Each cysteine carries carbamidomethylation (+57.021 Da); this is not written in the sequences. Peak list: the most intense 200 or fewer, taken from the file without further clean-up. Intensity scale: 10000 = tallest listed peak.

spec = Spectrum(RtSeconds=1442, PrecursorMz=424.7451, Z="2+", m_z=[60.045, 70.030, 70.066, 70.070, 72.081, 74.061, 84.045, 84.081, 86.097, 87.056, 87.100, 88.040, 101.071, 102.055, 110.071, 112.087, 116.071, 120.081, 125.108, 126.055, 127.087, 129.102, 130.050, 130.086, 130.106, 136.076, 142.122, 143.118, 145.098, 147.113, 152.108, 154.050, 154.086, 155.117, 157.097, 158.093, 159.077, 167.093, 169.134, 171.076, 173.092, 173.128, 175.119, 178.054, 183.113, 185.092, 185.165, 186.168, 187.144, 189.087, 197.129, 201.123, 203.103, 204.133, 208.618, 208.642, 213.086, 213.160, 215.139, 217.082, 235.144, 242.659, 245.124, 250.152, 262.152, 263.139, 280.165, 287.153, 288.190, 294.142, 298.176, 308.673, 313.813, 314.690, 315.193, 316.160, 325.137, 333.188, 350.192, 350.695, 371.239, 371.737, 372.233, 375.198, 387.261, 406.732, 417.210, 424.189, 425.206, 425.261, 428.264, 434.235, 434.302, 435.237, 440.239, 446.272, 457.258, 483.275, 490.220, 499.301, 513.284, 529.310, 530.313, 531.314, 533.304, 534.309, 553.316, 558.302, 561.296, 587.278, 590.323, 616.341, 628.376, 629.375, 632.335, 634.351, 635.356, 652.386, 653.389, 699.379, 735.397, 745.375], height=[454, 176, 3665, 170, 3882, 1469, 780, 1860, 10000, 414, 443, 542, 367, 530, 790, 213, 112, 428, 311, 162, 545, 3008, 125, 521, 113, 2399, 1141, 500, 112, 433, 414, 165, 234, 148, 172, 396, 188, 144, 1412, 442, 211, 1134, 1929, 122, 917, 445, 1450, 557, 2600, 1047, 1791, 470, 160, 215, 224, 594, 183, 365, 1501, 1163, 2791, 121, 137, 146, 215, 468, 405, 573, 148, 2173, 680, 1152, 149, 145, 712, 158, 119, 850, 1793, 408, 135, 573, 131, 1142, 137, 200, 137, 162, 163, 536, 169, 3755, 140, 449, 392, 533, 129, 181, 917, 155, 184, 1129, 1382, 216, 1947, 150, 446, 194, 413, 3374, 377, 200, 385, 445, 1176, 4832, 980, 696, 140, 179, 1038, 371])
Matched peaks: 175.119 -> y1 | 262.152 -> y2 | 333.188 -> y3 | 434.235 -> y4 | 533.304 -> y5 | 634.351 -> y6 | 735.397 -> y7 | 215.139 -> b2 | 158.093 -> y1-NH3 | 245.124 -> y2-NH3 | 316.160 -> y3-NH3 | 417.210 -> y4-NH3 | 208.618 -> y4-H2O^2 | 616.341 -> y6-H2O | 308.673 -> y6-H2O^2 | 197.129 -> b2-H2O | 298.176 -> b3-H2O | 187.144 -> a2 | 288.190 -> a3 | 60.045 -> immonium S | 72.081 -> immonium V | 74.061 -> immonium T | 86.097 -> immonium L/I | 112.087 -> immonium R-NH3 | 87.100 -> immonium L/I iso1 | 435.237 -> y4 iso1 | 534.309 -> y5 iso1 | 635.356 -> y6 iso1
Peptide candidates:
* LTTVTASR (prob. 99%)
Elemental formula: C35H65N11O13 | Calculated mass: 847.4763 Da | Precursor mass error: -0.8 ppm | Bond coverage: 7 of 7 | Species: Amycolatopsis mediterranei | Observed mass: 847.476 Da

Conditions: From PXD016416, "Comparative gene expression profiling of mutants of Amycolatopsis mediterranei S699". Sample source (organism): Amycolatopsis mediterranei S699. Recorded for this sample: material: cells. Proteins were cut into peptides with trypsin. Run on Q Exactive.